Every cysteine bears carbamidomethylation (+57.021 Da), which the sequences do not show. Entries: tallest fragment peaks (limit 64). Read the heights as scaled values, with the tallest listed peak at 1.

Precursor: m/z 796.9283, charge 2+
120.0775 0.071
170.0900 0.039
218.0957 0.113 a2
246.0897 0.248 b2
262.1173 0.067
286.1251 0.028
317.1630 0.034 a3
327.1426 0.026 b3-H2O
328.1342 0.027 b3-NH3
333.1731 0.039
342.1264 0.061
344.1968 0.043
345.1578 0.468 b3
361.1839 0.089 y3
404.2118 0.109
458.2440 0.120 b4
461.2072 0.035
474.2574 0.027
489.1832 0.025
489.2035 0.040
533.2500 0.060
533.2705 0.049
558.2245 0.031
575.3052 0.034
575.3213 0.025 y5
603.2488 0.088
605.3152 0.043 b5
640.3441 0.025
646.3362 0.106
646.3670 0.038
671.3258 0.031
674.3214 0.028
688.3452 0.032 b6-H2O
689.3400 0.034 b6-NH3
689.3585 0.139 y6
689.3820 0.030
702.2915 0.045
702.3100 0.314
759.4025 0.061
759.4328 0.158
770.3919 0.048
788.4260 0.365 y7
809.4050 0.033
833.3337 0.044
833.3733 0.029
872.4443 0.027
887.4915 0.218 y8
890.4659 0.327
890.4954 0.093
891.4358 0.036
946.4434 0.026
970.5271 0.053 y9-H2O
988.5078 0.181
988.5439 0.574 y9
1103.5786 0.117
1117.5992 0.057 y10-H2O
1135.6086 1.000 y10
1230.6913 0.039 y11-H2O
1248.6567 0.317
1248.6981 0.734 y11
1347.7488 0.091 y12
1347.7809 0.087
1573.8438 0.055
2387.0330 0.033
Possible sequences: {"NMVLFTVVNTIGER": 0.99}
Mods: none
Elemental formula: C70H117N19O21S
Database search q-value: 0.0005
Measured neutral mass: 1591.842 Da

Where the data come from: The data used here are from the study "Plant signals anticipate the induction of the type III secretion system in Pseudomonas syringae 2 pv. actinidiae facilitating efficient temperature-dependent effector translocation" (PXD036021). Organism: Pseudomonas syringae. Sample details: material: culture supernatant (secretome); medium: hrp-inducing minimal medium (HIM). The peptides come from proteins digested with trypsin. MS/MS acquired on TripleTOF 5600.